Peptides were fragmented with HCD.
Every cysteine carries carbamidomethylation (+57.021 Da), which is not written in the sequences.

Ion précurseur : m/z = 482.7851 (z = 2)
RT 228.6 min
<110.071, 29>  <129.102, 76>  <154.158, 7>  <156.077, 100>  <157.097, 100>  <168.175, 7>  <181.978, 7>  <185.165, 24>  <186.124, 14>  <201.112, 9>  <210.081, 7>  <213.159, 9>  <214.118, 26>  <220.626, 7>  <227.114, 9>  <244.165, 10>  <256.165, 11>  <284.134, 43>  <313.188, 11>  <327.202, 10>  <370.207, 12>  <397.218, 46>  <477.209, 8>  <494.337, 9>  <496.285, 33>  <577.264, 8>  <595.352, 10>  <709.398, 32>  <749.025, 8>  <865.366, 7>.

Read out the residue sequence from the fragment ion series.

Precursor (2+) at m/z 482.7851: neutral mass 963.556 Da.

y ions in order from the C-terminus, measured from water plus a proton (19.018):
y1 156.077: +137.059 = H
y2 227.114: +71.037 = A
y3 284.134: +57.020 = G
y4 397.218: +113.084 = L/I
y5 496.285: +99.067 = V
y6 595.352: +99.067 = V
y7 709.398: +114.046 = N
Delta (MH+ - last y): 255.16 = possibly R + V (order not shown)

The b ions, taken from the N-terminus, build up from a proton (1.007):
b? 157.097: +156.090 = possibly R, or G + V (order not shown)
b? 256.165: +99.068 = V
b? 370.207: +114.042 = N

Partial sequence: [156.090 Da]VNVVLGAH. L stands for leucine or isoleucine, which have the same mass.

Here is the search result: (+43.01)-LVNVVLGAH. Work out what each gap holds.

156.090: (+43.01)-L, 156.090 by calculation
Its calculated mass is 963.550 Da, and the precursor gives 963.556.

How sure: 90%
Interpreted peaks:
156.08 y1
227.11 y2
284.13 y3
397.22 y4
496.29 y5
595.35 y6
709.40 y7
157.10 b1
256.17 b2
370.21 b3
129.10 a1
185.17 int. VL-CO
186.12 int. VN-CO
213.16 int. VL
214.12 int. VN
313.19 int. VNV
110.07 immonium H